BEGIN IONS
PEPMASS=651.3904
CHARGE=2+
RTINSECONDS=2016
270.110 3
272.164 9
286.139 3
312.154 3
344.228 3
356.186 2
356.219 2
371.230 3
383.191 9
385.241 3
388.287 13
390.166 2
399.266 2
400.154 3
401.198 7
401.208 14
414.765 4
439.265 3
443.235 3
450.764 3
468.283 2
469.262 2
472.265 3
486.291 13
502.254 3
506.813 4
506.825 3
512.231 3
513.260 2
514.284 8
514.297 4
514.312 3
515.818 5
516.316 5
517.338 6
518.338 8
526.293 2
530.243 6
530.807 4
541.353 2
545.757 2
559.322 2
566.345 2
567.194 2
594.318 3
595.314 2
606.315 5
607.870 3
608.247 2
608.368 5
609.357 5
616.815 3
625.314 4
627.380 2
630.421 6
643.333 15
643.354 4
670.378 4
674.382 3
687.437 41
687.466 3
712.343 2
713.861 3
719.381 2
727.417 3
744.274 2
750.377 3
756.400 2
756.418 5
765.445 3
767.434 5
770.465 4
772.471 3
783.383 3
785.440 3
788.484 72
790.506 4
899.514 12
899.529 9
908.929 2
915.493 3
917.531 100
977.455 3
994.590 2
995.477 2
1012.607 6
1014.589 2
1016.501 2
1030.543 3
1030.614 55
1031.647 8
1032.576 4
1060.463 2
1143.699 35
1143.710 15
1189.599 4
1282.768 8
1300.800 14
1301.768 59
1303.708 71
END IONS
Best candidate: SAILETGIELKK (0.50) or SAILETGLELKK (0.50)
The I/L forms fit the peaks equally well.
Measured neutral mass: 1300.766 Da
Annotation for the first candidate: 272.164 -> b3 | 344.228 -> y6²⁺ | 356.219 -> int. ILE | 371.230 -> int. ELK | 385.241 -> b4 | 388.287 -> y3 | 450.764 -> y8-NH3²⁺ | 486.291 -> a5 | 506.813 -> y9-H2O²⁺ | 514.284 -> b5 | 515.818 -> y9²⁺ | 516.316 -> y9²⁺ isotope | 517.338 -> y4 | 607.870 -> y11²⁺ | 608.368 -> y11²⁺ isotope | 630.421 -> y5 | 687.437 -> y6 | 767.434 -> b8-H2O | 770.465 -> y7-H2O | 785.440 -> b8 | 788.484 -> y7 | 899.514 -> y8-H2O | 917.531 -> y8 | 1012.607 -> y9-H2O | 1030.614 -> y9 | 1143.699 -> y10 | 1301.768 -> parent

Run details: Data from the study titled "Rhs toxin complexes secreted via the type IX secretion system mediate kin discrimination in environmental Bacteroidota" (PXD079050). Species: Chryseobacterium nematophagum. The sample: material: culture supernatant (secreted proteins); time: overnight culture; extract: TCA precipitation. Digest: trypsin. Instrument = timsTOF HT.